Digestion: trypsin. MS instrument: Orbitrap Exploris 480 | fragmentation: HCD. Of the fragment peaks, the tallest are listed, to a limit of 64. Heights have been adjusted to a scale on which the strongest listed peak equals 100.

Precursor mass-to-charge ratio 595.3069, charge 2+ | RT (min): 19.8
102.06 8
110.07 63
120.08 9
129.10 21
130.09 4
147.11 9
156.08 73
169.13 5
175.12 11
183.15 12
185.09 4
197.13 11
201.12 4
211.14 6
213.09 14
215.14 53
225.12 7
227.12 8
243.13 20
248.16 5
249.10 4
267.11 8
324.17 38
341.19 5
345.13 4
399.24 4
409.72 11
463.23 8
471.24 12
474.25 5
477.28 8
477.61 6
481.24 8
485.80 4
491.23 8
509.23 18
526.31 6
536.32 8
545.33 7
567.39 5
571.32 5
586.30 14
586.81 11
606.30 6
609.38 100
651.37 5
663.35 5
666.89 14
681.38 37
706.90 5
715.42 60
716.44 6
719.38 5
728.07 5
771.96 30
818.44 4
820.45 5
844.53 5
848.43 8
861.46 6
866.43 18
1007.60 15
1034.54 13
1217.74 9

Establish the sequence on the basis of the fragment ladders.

Precursor neutral mass is 1188.599 Da (m/z 595.3069, charge state 2+).

y ladder from the C-terminus, baseline water + proton = 19.018:
y1 156.08: +137.06 = H
y2 227.12: +71.04 = A
y3 324.17: +97.05 = P
y4 471.24: +147.07 = F
y6 681.38: +210.14 = tentatively L/I + P, order unknown
y7 818.44: +137.06 = H
From the final y ion to the whole peptide (MH+): 371.17 = a stretch of undetermined residues

For the b series, read from the N-terminus and start from a proton (1.007):
b2 243.13: +242.12 = tentatively E + L/I, or K + N, order unknown
b4 509.23: +266.10 = tentatively E + H, order unknown
b5 606.30: +97.07 = P
b6 719.38: +113.08 = L/I
b7 866.43: +147.05 = F
Last b ion to MH+ minus water: 305.17 = a stretch of undetermined residues

Given the precursor mass, the b ion at 243.13 and the y ion at 818.44 break bonds that are 129.04 apart: E

Reading, N- to C-terminus: [242.12 Da]EHPLFPAH (unresolved stretches are given as masses). Any L could be I.

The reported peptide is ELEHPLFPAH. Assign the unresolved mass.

242.12: EL, 242.127 by calculation
The peptide's calculated mass is 1188.593 Da.

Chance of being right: 99%
Assignments: y1 = 156.08, y2 = 227.12, y3 = 324.17, y4 = 471.24, y6 = 681.38, y6++ = 341.19, y7 = 818.44, y7++ = 409.72, y8++ = 474.25, b2 = 243.13, b4 = 509.23, b5 = 606.30, b6 = 719.38, b7 = 866.43, b9 = 1034.54, b2-H2O = 225.12, b4-H2O = 491.23, b7-H2O = 848.43, a1 = 102.06, a2 = 215.14, a4 = 481.24, precursor-H2O++ = 586.30, int. PL-CO = 183.15, int. PL = 211.14, int. EH-H2O = 249.10, int. EH = 267.11, int. PLFPA = 526.31, imm(H) = 110.07, imm(F) = 120.08